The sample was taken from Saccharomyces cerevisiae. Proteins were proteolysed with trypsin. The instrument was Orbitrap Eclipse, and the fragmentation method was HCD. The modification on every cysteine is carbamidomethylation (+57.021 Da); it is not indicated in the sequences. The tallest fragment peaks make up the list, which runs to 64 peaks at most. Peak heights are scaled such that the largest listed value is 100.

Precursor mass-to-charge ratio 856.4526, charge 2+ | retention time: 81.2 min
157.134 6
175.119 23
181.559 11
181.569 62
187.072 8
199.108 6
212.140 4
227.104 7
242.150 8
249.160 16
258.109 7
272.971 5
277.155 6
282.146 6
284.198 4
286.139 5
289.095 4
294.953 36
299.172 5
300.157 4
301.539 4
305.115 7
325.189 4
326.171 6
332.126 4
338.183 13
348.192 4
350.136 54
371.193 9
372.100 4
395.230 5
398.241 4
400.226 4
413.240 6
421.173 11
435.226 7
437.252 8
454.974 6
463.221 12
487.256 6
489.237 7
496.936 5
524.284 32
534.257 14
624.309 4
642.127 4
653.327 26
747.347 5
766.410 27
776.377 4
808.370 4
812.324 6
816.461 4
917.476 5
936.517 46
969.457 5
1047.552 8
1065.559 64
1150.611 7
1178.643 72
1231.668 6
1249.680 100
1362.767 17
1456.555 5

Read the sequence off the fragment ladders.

The precursor ion (m/z 856.4526, charge 2+) has a neutral mass of 1710.891 Da.

Reading the y ions from the C-terminus, with water plus a proton (19.018) as the start:
y1 175.119: +156.101 = R
y2 338.183: +163.064 = Y
y3 437.252: +99.069 = V
y4 524.284: +87.032 = S
y5 653.327: +129.043 = E
y6 766.410: +113.083 = L/I
y? 936.517: +170.107 = possibly A + V, or G + L/I (order not shown)
y? 1065.559: +129.042 = E
y? 1178.643: +113.084 = L/I
y? 1249.680: +71.037 = A
y? 1362.767: +113.087 = L/I
Between the last y ion and the whole peptide (MH+): 349.13 = possibly W + Y (order not shown)

Start at 1.007 (a proton) and follow the b series from the N-terminus:
b? 187.072: +186.065 = possibly W, or A + D, or E + G (order not shown)
b? 350.136: +163.064 = Y
b? 463.221: +113.085 = L/I
b? 534.257: +71.036 = A
b? 776.377: +242.120 = possibly E + L/I, or K + N, or N + Q (order not shown)

That gives [186.065]YLALE[170.107]LESVYR; these steps do not settle the rest. L stands for leucine or isoleucine, which have the same mass.

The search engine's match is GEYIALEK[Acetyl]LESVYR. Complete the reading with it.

186.065: GE, 186.064 by calculation
170.107: K[Acetyl], 170.106 by calculation
Peptide mass: 1710.883 Da (calculated).

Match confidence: very strong, 99%
Ion assignments: y1 175.12 | b2 187.07 | internal-YI-CO 249.16 | internal-YI 277.16 | internal-EK[Acetyl]-H2O 282.15 | internal-K[Acetyl]L 284.20 | internal-EK[Acetyl] 300.16 | b3-H2O 332.13 | y2 338.18 | internal-YIA 348.19 | b3 350.14 | internal-LEK[Acetyl]-H2O 395.23 | internal-LEK[Acetyl] 413.24 | a4 435.23 | y3 437.25 | b4 463.22 | y4 524.28 | b5 534.26 | y5 653.33 | y6 766.41 | b7 776.38 | y7 936.52 | y8-H2O 1047.55 | y8 1065.56 | y9 1178.64 | y10-H2O 1231.67 | y10 1249.68 | y11 1362.77